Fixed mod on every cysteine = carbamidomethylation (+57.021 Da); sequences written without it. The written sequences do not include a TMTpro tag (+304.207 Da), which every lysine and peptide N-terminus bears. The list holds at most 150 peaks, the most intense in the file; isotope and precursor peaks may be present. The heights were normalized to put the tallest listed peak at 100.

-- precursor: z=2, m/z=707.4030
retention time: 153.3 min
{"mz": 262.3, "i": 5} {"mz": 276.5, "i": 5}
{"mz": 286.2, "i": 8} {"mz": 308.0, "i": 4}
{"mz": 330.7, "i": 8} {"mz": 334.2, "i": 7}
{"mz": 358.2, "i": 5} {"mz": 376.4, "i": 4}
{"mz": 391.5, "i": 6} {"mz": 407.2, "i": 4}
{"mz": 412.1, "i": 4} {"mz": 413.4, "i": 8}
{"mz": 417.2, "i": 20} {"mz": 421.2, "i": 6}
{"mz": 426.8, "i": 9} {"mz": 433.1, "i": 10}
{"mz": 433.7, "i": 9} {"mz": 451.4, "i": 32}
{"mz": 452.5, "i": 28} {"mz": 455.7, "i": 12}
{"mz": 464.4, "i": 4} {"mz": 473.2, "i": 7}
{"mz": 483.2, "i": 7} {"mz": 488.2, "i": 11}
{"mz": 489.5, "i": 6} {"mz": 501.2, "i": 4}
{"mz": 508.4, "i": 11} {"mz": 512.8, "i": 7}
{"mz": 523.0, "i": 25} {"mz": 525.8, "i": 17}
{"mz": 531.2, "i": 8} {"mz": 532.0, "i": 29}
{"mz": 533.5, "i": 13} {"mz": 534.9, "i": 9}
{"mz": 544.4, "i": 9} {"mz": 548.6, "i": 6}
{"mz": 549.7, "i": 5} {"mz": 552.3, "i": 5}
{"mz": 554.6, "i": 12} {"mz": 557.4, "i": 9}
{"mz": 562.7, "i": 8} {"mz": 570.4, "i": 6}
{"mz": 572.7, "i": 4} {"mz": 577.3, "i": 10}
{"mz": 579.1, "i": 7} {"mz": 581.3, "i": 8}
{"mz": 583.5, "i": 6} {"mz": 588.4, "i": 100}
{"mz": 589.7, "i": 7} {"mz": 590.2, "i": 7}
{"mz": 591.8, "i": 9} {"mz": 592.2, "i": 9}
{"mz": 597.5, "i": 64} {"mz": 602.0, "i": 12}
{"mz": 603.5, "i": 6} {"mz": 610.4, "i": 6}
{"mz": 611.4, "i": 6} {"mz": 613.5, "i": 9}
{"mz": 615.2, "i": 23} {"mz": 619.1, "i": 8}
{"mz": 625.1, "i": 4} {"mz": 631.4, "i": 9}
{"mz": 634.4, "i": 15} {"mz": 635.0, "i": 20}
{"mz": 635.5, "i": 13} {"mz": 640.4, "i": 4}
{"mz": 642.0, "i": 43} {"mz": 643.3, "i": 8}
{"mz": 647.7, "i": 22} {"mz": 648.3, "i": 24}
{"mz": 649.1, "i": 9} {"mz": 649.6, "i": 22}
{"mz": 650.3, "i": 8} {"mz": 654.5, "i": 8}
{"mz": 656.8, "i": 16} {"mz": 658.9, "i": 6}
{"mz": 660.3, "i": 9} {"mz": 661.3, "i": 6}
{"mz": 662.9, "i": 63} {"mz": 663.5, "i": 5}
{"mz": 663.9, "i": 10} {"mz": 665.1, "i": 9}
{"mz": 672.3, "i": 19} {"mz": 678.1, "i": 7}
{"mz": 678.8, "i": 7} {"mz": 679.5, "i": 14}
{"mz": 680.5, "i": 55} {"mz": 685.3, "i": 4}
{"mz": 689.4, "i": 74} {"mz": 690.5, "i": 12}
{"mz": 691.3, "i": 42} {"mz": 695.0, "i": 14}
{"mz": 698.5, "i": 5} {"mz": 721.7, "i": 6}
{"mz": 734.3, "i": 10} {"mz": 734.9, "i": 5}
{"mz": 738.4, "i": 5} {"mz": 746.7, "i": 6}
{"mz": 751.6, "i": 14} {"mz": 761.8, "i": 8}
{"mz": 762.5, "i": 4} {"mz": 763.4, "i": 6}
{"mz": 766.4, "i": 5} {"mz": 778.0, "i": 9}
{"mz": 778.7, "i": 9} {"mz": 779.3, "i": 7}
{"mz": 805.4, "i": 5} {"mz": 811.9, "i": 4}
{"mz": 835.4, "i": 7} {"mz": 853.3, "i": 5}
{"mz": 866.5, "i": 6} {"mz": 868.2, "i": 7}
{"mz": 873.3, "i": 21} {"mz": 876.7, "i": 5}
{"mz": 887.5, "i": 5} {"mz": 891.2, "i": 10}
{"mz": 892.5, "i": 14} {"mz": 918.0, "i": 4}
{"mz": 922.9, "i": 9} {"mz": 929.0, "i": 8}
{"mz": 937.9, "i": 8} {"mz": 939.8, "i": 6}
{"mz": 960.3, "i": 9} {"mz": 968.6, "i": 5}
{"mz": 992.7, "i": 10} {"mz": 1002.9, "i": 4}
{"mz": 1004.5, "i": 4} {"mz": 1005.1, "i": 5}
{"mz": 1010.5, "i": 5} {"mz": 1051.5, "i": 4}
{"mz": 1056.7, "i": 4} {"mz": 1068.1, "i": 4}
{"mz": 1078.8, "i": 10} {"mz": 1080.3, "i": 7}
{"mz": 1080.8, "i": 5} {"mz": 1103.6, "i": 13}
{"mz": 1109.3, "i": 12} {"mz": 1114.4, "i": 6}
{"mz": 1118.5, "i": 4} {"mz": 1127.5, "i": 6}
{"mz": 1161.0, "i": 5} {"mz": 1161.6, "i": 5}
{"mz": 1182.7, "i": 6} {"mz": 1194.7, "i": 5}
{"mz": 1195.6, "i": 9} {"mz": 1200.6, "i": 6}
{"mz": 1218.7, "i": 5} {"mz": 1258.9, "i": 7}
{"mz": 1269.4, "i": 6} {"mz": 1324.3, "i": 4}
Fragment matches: 334.2 -> y3 | 421.2 -> y4 | 533.5 -> b2 | 680.5 -> b3 | 734.3 -> y7 | 779.3 -> b4 | 892.5 -> b5
Assignment: LDFVLTSLMA [0.65]

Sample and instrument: The sample comes from Mus musculus. The sample: material: retina; mixed conditions: nine mouse strains at 4, 12 and 18 months, both sexes, plus pooled carrier channel. Proteins were cut into peptides with trypsin. Spectra from Orbitrap Eclipse, fragmentation method CID. Fragment tolerance: 0.5 m/z.